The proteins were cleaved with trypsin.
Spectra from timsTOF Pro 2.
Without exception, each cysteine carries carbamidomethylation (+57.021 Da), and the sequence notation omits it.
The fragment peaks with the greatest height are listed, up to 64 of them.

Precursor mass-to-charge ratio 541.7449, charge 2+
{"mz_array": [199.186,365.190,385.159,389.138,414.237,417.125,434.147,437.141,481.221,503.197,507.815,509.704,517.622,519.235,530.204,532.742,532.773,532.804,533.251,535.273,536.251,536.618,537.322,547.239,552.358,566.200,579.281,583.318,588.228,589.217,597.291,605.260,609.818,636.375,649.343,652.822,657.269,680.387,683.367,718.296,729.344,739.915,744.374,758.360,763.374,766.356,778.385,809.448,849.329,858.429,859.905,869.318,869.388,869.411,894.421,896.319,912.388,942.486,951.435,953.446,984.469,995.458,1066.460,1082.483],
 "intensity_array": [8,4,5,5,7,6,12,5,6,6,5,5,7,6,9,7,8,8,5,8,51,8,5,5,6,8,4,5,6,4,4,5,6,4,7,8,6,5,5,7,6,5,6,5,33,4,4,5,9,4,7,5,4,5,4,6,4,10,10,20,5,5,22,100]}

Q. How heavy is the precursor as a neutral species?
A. 1081.475 Da, where the mass equals 2 times (m/z − 1.00728).

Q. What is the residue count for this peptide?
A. It contains 10 residues.

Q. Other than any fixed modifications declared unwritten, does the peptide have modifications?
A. Modifications to report: none.

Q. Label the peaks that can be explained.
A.
m/z 365.19: y3
m/z 536.25: y5
m/z 649.34: y6
m/z 763.37: y7
m/z 894.42: y8
m/z 951.44: y9
m/z 434.15: b4
m/z 547.24: b5
m/z 718.30: b7
m/z 849.33: b8
m/z 417.13: b4-NH3
m/z 530.20: b5-NH3
m/z 532.74: precursor-H2O(2+)
m/z 1082.48: precursor

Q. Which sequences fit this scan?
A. MGMNLGNMSK, 99%

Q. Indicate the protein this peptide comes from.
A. Proliferating cellular nuclear antigen 1 (PCNA, Q9M7Q7), residues 68 to 77; number of other genes with the same peptide: 1.

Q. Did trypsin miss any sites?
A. Missed sites: 0.

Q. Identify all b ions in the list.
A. b4, b5, b7 and b8.

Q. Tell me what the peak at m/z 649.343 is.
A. Ion: y6. m/z: 649.343. Corresponds to the last 6 residues (LGNMSK), charge 1+.